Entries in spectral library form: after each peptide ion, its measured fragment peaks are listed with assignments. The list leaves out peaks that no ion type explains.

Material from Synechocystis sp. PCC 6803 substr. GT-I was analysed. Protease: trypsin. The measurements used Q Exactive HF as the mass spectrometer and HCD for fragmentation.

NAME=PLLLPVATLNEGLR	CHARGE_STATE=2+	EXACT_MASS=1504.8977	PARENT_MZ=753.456
	[1069.60 100] (y10)
	[324.23 70] (b3)
	[211.14 48] (b2)
	[183.15 21] (a2)
	[1182.68 12] (y11)
	[437.31 11] (b4)
	[409.32 11] (a4)
	[1295.77 8] (y12)
	[873.48 7] (y8)
	[535.30 5] (y10^2+)
	[802.44 4] (y7)
	[972.55 4] (y9)
	[345.22 3] (y3)
	[227.18 2] (int. LL)
	[1052.58 2] (y10-NH3)
	[744.46 2] (p-H2O^2+)
	[175.12 2] (y1)
	[169.13 2] (int. PV-CO)
	[197.13 2] (int. PV)
	[591.85 2] (y11^2+)
	[1051.59 2] (y10-H2O)
	[199.18 1] (int. LL-CO)
	[588.31 1] (y5)
	[701.39 1] (y6)
	[534.36 1] (b5)
	[268.17 1] (int. PVA)
	[1408.86 1] (y13)
Confidence in the match: almost certain, 99%

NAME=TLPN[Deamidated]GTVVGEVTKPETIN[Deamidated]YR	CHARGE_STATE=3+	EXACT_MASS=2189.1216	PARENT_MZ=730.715
	[338.18 100] (y2)
	[659.34 90] (y18^3+)
	[187.14 71] (a2)
	[893.44 49] (y7)
	[988.50 42] (y18^2+)
	[939.98 26] (y17^2+)
	[447.22 13] (y7^2+)
	[569.29 13] (int. PN[Deamidated]GTVV)
	[215.14 12] (b2)
	[230.15 11] (int. TK)
	[753.89 10] (y13^2+)
	[882.46 10] (y16^2+)
	[704.36 9] (y12^2+)
	[453.21 8] (y3)
	[213.09 8] (int. PN[Deamidated])
	[1408.71 7] (y12 isotope)
	[1407.71 7] (y12)
	[667.34 7] (y5)
	[175.12 7] (y1)
	[470.22 6] (int. PN[Deamidated]GTV)
	[1122.58 6] (y9)
	[803.43 6] (y14^2+)
	[270.11 5] (int. PN[Deamidated]G)
	[1021.53 5] (y8)
Confidence in the match: almost certain, 99%